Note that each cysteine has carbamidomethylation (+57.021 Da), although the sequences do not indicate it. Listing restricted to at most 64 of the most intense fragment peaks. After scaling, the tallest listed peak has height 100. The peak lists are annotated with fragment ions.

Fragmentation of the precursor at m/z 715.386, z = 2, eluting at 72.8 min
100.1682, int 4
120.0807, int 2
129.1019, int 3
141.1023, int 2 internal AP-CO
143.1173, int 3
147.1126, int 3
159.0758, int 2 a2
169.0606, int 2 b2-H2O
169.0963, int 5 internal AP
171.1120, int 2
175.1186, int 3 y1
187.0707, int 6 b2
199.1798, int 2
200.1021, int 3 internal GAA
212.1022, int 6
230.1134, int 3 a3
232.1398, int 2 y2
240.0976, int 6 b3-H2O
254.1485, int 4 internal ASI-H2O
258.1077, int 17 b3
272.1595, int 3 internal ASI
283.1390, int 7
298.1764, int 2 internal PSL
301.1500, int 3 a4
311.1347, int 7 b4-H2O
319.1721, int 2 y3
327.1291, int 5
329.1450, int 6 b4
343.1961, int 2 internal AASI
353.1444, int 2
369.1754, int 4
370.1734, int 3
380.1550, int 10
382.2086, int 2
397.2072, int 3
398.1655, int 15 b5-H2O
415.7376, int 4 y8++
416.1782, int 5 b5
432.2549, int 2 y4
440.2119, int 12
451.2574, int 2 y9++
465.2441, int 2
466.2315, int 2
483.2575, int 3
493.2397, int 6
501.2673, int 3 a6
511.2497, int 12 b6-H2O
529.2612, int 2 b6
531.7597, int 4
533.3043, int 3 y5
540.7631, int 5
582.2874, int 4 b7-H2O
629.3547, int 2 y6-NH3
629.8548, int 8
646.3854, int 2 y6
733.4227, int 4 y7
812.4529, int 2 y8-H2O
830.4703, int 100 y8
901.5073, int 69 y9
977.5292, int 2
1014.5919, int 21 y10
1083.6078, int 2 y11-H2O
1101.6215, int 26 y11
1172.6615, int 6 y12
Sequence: EGAASIAPSLTLSGR
Match confidence: 99%
Next best: none close
Mods: none
Formula: C60H104N18O22
Calculated monoisotopic mass: 1428.7573 Da
Bonds covered: 13 of 14
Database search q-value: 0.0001
Source protein: Photosystem I reaction center subunit XI, chloroplastic (AXG93_4201s1320, A0A176WCG6)
Taxon: Marchantia polymorpha

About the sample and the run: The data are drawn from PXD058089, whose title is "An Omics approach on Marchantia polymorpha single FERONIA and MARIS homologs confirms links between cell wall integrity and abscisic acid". The sample under study is from Marchantia polymorpha. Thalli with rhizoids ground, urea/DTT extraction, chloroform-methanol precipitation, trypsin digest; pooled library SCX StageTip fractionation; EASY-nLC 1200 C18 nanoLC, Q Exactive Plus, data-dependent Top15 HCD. Experimental condition: run type: fraction series; material: thallus with rhizoids; pooled conditions: Tak-1, Tak-2, Mpfer-1, Mpmri-1; extract: strong cation exchange fractionation; fraction: SCX fraction 6. The protease here was trypsin. Spectra were acquired by HCD fragmentation; the instrument was Q Exactive Plus.